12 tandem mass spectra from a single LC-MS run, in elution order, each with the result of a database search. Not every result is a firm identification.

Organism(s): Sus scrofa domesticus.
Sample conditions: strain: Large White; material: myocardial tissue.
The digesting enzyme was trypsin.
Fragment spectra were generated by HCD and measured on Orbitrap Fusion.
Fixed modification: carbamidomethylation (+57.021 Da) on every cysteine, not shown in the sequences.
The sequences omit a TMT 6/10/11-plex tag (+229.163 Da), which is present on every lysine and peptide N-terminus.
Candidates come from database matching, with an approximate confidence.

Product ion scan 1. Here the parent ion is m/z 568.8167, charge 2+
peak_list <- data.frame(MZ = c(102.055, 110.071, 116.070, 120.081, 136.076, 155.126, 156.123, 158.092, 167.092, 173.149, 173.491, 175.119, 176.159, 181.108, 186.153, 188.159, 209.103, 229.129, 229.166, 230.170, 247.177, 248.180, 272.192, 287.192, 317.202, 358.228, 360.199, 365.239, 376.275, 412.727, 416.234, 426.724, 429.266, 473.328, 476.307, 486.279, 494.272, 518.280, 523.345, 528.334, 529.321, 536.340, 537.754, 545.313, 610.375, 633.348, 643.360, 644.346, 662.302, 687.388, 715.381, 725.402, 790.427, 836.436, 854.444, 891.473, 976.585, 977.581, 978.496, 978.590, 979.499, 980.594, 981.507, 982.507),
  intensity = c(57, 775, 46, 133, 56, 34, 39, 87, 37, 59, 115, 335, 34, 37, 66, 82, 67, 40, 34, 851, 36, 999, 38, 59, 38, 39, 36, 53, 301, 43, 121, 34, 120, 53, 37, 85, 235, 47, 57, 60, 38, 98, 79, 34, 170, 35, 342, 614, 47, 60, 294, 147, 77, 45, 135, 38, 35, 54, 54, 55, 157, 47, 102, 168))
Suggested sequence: GAAVDFTAR, probability 99%
Matched peaks: {"120.081": "imm. F", "158.092": "y1-NH3", "175.119": "y1", "229.129": "y2-NH3", "230.170": "whole tag", "287.192": "b1", "358.228": "b2", "429.266": "b3", "494.272": "y4", "528.334": "b4", "643.360": "b5", "790.427": "b6", "891.473": "b7"}
Further peaks fit a co-eluting peptide: GEIDAHEDSFK, 3+, precursor 569.30. Ions: y1 376.275, b2 416.234, y2 523.345, b3 529.321, y3 610.375, b4 644.346, b5 715.381, y4 725.402, y5 854.444

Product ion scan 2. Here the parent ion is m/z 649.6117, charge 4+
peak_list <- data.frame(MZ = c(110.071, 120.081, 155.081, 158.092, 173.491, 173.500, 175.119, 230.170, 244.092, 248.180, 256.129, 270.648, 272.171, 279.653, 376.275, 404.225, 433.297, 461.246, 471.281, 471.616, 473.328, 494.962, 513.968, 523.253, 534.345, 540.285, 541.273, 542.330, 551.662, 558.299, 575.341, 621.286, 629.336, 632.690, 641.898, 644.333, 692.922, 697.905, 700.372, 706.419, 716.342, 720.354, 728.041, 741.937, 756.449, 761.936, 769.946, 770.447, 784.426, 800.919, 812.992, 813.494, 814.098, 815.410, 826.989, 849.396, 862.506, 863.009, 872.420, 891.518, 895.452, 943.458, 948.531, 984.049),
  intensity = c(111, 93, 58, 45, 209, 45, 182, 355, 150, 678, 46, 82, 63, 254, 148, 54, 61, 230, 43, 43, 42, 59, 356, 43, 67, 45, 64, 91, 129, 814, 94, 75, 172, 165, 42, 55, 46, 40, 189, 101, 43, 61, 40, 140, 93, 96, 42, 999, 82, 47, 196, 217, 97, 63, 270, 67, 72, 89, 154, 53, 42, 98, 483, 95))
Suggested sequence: KALRPEEEAGIAGDAAPGTAGR, probability 99%
Matched peaks: {"155.081": "PG internal", "158.092": "y1-NH3", "175.119": "y1", "230.170": "whole tag", "244.092": "AGD internal", "256.129": "PGT internal", "270.648": "y6-H2O++", "279.653": "y6++", "404.225": "y4", "461.246": "y5", "471.281": "b8+++", "471.616": "b8+++ 13C", "494.962": "b9+++", "513.968": "b10+++", "540.285": "y6-H2O", "541.273": "y6-NH3", "551.662": "b11+++", "558.299": "y6", "575.341": "b12+++", "629.336": "y7", "632.690": "b14+++", "641.898": "b7++", "697.905": "b8-NH3++", "700.372": "y8", "706.419": "b8++", "741.937": "b9++", "761.936": "b10-NH3++", "770.447": "b10++", "826.989": "b11++", "862.506": "b12++", "863.009": "b12++ 13C", "872.420": "y10", "943.458": "y11", "948.531": "b14++", "984.049": "b15++"}

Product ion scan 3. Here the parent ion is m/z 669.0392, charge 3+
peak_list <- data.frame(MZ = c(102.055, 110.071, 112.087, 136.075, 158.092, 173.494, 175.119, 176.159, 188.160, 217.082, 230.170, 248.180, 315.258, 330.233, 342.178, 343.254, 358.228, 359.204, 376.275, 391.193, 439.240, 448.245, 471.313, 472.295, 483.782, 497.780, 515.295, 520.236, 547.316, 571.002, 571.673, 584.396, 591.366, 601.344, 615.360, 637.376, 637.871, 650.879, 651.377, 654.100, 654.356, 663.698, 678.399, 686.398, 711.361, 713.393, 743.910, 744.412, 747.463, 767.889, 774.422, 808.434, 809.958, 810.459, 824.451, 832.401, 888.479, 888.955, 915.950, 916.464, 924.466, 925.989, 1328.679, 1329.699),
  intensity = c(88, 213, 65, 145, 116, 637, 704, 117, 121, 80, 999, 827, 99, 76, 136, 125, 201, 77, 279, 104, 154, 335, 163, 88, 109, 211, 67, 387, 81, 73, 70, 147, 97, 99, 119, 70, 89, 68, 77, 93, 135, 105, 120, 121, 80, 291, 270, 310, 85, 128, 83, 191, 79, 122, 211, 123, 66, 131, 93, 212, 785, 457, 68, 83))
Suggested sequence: QLIYSTNSRPTGVPSR, probability 99%
Matched peaks: {"112.087": "imm. R-NH3", "136.075": "imm. Y", "158.092": "y1-NH3", "175.119": "y1", "230.170": "whole tag", "330.233": "a1", "342.178": "y3-NH3", "358.228": "b1", "359.204": "y3", "471.313": "b2", "515.295": "y5", "584.396": "b3", "711.361": "y13++", "713.393": "y7", "747.463": "b4", "774.422": "b12++", "824.451": "y15++"}

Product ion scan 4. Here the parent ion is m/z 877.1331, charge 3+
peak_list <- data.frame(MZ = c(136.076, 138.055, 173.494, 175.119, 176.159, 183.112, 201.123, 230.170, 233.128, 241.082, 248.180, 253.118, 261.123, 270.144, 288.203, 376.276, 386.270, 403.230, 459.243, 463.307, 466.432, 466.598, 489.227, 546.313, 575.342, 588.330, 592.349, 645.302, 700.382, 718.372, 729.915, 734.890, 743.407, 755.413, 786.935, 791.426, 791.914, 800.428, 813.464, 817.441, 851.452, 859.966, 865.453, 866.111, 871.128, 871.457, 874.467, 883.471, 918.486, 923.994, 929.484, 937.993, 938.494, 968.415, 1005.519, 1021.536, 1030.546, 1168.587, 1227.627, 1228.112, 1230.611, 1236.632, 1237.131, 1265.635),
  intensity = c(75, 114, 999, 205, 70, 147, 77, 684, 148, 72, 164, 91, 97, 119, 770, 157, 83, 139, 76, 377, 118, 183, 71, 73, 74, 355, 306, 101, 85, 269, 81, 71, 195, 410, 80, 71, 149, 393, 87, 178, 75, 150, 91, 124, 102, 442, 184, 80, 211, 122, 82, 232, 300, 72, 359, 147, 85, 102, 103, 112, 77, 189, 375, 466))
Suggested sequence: RSDKYTFENFQYESK, probability 99%
Matched peaks: {"136.076": "imm. Y", "230.170": "whole tag", "376.276": "y1", "386.270": "b1", "463.307": "y2", "546.313": "b5-NH3++", "588.330": "b3", "592.349": "y3", "734.890": "b8-NH3++", "743.407": "b8++", "755.413": "y4", "791.426": "b9-H2O++", "791.914": "b9-NH3++", "800.428": "b9++", "865.453": "y5-H2O", "871.128": "parent-H2O+++", "871.457": "parent-NH3+++", "883.471": "y5", "929.484": "b11-NH3++", "937.993": "b11++", "938.494": "b11++ 13C", "1021.536": "y12++", "1030.546": "y6"}

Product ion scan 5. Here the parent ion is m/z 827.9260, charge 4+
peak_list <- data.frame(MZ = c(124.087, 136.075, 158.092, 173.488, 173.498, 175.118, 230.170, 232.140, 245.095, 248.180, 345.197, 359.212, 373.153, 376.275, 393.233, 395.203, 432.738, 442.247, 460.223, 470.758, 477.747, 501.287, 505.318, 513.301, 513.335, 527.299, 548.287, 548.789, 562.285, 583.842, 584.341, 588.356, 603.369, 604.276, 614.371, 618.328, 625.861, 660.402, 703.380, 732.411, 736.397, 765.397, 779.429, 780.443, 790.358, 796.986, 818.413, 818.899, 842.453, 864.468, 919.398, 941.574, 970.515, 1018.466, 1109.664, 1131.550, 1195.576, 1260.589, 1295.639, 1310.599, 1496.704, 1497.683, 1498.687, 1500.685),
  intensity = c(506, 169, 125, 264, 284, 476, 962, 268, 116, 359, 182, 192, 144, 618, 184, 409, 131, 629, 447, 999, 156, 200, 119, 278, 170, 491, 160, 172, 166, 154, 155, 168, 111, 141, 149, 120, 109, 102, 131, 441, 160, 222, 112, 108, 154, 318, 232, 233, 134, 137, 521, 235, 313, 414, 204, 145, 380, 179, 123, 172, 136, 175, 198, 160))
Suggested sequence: EAALNNQPMQVM[+15.9949]AEPSNEPAPALFHK, probability 45% or EAALNNQPM[+15.9949]QVMAEPSNEPAPALFHK, probability 45%
Matched peaks, taking the likeliest candidate: {"230.170": "whole tag", "359.212": "b1", "376.275": "y1", "501.287": "b3", "513.335": "y2", "614.371": "b4", "660.402": "y3", "842.453": "b6", "941.574": "y6", "970.515": "b7", "1109.664": "y8"}
Further peaks fit a co-eluting peptide: ESTAFVQAMVEGR, 2+, precursor 827.43. Ions: y1 175.118, y2 232.140, b4 618.328, b5 765.397, b6 864.468, y12 1295.639

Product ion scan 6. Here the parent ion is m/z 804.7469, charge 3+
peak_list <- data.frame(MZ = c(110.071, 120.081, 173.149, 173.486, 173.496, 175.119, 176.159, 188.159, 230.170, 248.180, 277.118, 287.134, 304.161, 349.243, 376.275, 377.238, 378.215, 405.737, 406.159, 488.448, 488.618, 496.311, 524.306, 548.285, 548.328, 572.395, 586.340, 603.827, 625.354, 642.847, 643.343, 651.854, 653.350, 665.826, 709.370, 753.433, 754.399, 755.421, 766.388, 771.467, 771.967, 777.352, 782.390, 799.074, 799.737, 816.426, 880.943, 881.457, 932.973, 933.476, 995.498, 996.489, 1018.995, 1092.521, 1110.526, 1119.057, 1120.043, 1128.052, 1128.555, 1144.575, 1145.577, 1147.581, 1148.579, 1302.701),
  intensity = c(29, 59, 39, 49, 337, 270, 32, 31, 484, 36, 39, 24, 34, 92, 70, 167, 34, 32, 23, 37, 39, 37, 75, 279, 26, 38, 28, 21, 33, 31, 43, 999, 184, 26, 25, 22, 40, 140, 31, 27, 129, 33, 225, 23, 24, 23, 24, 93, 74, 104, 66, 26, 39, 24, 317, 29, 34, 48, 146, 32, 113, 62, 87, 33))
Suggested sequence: FFEEVNDPAKNDMLER, probability 99%
Matched peaks: {"120.081": "imm. F", "175.119": "y1", "230.170": "whole tag", "277.118": "FE internal", "287.134": "y2-NH3", "304.161": "y2", "349.243": "a1", "377.238": "b1", "406.159": "FEE internal", "496.311": "a2", "524.306": "b2", "548.285": "y4", "625.354": "a3", "642.847": "y9-H2O++", "643.343": "y9-NH3++", "651.854": "y9++", "653.350": "b3", "709.370": "y10++", "754.399": "a4", "755.421": "PAKND internal", "766.388": "y11++", "777.352": "y6", "782.390": "b4", "799.074": "parent-NH3+++", "881.457": "b5", "932.973": "b12++", "933.476": "b12++ 13C", "995.498": "b6", "1092.521": "b7-H2O", "1110.526": "b7", "1302.701": "y9"}

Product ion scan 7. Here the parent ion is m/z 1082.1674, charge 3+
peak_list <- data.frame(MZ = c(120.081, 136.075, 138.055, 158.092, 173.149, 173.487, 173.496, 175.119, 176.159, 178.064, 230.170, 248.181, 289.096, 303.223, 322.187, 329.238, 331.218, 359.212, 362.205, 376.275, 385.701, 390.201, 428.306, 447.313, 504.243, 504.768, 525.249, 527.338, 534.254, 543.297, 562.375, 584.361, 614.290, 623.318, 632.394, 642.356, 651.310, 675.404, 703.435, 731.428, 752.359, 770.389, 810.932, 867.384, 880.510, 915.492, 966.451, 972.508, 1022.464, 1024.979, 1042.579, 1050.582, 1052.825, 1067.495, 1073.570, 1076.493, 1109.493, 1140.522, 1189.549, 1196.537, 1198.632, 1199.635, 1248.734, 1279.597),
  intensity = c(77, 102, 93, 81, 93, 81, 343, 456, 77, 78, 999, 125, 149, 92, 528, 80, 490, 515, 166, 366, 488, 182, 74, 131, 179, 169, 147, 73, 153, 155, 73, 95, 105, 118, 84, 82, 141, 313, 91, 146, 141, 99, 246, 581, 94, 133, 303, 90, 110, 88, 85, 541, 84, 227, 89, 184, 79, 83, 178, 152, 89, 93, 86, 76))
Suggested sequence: CNFTDVTECQYTVTGLSPGDRYEFR, probability 99%
Matched peaks: {"120.081": "imm. F", "136.075": "imm. Y", "158.092": "y1-NH3", "175.119": "y1", "230.170": "whole tag", "289.096": "CQ internal", "322.187": "y2", "362.205": "a1", "385.701": "y5++", "390.201": "b1", "504.243": "b2", "614.290": "y4", "623.318": "a3", "651.310": "b3", "752.359": "b4", "770.389": "y5", "867.384": "b5", "966.451": "b6", "1022.464": "y8-NH3", "1024.979": "y17++", "1067.495": "b7", "1076.493": "parent-NH3+++", "1109.493": "y9-NH3", "1189.549": "y20++", "1196.537": "b8", "1279.597": "y11-NH3"}

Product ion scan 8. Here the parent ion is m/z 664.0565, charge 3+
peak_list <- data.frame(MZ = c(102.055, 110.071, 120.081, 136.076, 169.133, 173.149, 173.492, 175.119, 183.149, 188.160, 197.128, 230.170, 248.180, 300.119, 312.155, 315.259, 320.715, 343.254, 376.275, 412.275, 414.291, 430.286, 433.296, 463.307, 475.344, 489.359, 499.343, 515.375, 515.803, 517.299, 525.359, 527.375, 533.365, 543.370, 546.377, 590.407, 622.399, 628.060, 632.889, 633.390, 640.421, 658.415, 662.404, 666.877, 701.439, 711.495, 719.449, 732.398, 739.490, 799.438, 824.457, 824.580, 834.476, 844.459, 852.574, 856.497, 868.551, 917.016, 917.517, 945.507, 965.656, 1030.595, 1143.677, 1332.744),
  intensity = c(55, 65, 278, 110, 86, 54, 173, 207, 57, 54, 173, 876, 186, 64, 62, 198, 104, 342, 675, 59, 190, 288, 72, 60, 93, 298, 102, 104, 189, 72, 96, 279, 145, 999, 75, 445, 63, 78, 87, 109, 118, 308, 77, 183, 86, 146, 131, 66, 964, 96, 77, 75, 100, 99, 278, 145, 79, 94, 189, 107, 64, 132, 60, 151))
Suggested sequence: IALMPLFQAEKDR, probability 99%
Matched peaks: {"102.055": "imm. E", "120.081": "imm. F", "175.119": "y1", "230.170": "whole tag", "315.259": "a1", "343.254": "b1", "414.291": "b2", "527.375": "b3", "658.415": "b4", "666.877": "y9++", "732.398": "y10++", "824.457": "y12++", "868.551": "b6", "1143.677": "b8", "1332.744": "y9"}

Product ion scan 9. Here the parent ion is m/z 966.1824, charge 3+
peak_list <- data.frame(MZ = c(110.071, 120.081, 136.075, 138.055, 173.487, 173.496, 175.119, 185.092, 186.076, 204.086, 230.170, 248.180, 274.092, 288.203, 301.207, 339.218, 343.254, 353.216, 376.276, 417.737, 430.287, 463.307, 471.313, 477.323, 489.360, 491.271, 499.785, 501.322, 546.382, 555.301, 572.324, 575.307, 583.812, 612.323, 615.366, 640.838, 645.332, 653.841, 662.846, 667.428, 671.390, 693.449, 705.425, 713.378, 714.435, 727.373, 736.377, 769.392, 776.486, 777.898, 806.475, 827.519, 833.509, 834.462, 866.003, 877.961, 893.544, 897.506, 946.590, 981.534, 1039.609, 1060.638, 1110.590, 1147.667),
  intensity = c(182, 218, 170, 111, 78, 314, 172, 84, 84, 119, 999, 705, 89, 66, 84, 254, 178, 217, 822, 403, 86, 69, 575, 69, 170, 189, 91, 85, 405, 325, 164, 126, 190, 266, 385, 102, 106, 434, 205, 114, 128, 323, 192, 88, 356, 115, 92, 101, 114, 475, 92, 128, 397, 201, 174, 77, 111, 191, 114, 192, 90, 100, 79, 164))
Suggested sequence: LQPHEFQGGTFTISNLGM[+15.9949]FGIK, probability 99%
Matched peaks: {"110.071": "imm. H", "120.081": "imm. F", "230.170": "whole tag", "343.254": "b1", "353.216": "b4++", "376.276": "y1", "417.737": "b5++", "471.313": "b2", "489.360": "y2", "491.271": "b6++", "546.382": "y3", "555.301": "b7++", "583.812": "b8++", "612.323": "b9++", "653.841": "b10-H2O++", "662.846": "b10++", "693.449": "y4", "705.425": "b4", "727.373": "b11-H2O++", "736.377": "b11++", "776.486": "y5-CH4SO", "777.898": "b12-H2O++", "806.475": "a5", "833.509": "y6-CH4SO", "834.462": "b5", "877.961": "b14-H2O++", "897.506": "y6", "946.590": "y7-CH4SO", "981.534": "b6", "1060.638": "y8-CH4SO", "1147.667": "y9-CH4SO"}

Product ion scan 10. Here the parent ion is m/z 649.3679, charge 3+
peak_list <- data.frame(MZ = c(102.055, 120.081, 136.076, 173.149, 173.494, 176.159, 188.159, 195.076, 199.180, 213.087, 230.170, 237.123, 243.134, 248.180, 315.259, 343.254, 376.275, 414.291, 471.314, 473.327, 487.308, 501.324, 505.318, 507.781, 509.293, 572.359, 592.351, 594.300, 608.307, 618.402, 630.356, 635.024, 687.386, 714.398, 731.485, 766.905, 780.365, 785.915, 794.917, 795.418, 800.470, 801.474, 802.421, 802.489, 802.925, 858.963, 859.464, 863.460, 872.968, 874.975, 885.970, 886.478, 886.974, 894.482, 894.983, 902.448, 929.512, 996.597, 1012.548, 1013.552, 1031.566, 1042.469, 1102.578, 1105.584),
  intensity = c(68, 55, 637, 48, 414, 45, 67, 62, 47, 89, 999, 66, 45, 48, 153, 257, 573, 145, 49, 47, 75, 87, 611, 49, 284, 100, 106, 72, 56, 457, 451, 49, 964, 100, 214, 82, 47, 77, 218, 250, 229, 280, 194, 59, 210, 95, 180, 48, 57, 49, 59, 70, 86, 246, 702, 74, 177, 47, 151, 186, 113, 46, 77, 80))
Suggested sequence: EIQSLETSEGPLGK, probability 30% or EGLTQQVQQSLEK, probability 15% or other, probability 55%
Matched peaks, taking the likeliest candidate: {"102.055": "imm. E", "230.170": "whole tag", "376.275": "y1", "509.293": "y8++", "572.359": "a3", "630.356": "y10++", "687.386": "b4", "800.470": "b5", "929.512": "b6", "1012.548": "b7-H2O", "1013.552": "b7-H2O 13C"}

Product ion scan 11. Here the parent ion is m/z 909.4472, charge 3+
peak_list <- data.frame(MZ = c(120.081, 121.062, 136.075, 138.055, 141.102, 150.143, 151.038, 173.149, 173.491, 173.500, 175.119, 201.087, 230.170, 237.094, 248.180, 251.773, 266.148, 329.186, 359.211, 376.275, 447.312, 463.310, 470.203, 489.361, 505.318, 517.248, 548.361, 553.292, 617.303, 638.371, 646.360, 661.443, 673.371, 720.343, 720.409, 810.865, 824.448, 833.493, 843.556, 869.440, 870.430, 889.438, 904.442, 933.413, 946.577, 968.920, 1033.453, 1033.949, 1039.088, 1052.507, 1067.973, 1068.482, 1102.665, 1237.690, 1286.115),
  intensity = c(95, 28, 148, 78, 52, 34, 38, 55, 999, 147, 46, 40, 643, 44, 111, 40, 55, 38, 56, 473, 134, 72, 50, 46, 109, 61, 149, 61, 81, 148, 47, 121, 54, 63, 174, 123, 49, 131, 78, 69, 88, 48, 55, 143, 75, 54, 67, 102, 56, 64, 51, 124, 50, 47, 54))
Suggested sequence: EMTERLEDEEEMNAELTAK, probability 99%
Matched peaks: {"230.170": "whole tag", "359.211": "b1", "376.275": "y1", "447.312": "y2", "548.361": "y3", "617.303": "b8++", "661.443": "y4", "720.343": "b4", "810.865": "b11++", "933.413": "b13++", "968.920": "b14++", "1033.453": "b15++", "1033.949": "b15++ 13C"}

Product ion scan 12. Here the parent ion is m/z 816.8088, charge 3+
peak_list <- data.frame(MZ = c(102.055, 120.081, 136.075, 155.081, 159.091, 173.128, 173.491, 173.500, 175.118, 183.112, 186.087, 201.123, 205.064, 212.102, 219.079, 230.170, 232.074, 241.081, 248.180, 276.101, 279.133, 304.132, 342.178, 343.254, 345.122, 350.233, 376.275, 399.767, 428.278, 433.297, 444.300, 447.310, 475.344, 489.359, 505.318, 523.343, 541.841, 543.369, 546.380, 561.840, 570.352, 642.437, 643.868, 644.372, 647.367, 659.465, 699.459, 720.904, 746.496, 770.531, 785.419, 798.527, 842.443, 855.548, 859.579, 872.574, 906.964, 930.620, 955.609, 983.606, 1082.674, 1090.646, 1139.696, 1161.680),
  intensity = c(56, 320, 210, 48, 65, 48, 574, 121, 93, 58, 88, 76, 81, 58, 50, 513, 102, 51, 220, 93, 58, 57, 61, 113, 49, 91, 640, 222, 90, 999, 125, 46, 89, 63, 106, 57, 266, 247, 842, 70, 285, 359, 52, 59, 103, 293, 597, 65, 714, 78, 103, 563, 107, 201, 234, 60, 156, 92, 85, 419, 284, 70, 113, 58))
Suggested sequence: ITVVGVGQVGM[+15.9949]ACAISILGK at M+1, probability 90%
Matched peaks: {"173.128": "TV-CO internal", "183.112": "TV-H2O internal", "186.087": "GQ internal", "201.123": "TV internal", "205.064": "GM[+15.9949] internal", "219.079": "M[+15.9949]A internal", "230.170": "whole tag", "232.074": "AC internal", "276.101": "GM[+15.9949]A internal", "304.132": "VGM[+15.9949] internal", "342.178": "GVGQ internal", "343.254": "b1", "376.275": "y1", "433.297": "y2", "444.300": "b2", "543.369": "b3", "546.380": "y3", "642.437": "b4", "659.465": "y4", "699.459": "b5", "746.496": "y5", "770.531": "a6", "798.527": "b6", "855.548": "b7", "859.579": "y6", "930.620": "y7", "955.609": "a8", "983.606": "b8", "1082.674": "b9", "1090.646": "y8", "1139.696": "b10", "1161.680": "y9"}